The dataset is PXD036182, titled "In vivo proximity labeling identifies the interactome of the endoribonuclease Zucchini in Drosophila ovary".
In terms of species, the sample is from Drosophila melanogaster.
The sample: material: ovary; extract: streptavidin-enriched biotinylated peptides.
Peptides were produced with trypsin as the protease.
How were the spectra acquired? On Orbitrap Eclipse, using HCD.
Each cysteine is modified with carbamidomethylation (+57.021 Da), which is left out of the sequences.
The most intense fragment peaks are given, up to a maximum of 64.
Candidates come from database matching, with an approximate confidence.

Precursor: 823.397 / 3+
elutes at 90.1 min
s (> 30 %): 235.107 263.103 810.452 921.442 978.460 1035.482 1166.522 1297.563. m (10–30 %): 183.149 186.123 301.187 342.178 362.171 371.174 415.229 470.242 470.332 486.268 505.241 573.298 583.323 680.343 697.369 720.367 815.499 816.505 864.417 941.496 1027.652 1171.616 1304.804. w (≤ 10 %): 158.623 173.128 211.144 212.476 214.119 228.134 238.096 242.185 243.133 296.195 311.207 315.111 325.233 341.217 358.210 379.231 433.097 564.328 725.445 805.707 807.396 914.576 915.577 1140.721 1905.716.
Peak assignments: 301.187: y3 | 358.210: y4 | 415.229: y5 | 486.268: y6 | 573.298: y7 | 720.367: y8 | 807.396: y9 | 864.417: y10 | 921.442: y11 | 978.460: y12 | 1035.482: y13 | 1166.522: y14 | 1297.563: y15 | 263.103: b2 | 362.171: b3 | 1171.616: b10 | 186.123: y2-H2O | 235.107: a2 | 183.149: int(PL-CO) | 211.144: int(PL) | 228.134: int(LN) | 341.217: int(LNI) | 371.174: int(PLC) | 470.242: int(VPLC) | 583.323: int(PLCVL) | 697.369: int(PLCVLN)
Proposed sequence: DFVPLCVLNIMMGGGGSFSAGGPGK (secure, 99%)
Mods: only the fixed ones
Molecular formula: C108H170N28O32S3
Share of listed intensity explained: 68%
Bonds covered: 15 of 24
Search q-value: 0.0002
Taxon: Drosophila melanogaster
Residues the ladder does not order: D1-F2, P4-I10, P23-K25
Looks chimeric with: NVQYILVTLMPILK, 2+, precursor 822.99. Ions: 214.119: b2 | 342.178: b3 | 470.332: y4 | 505.241: b4 | 815.499: y7 | 914.576: y8 | 1027.652: y9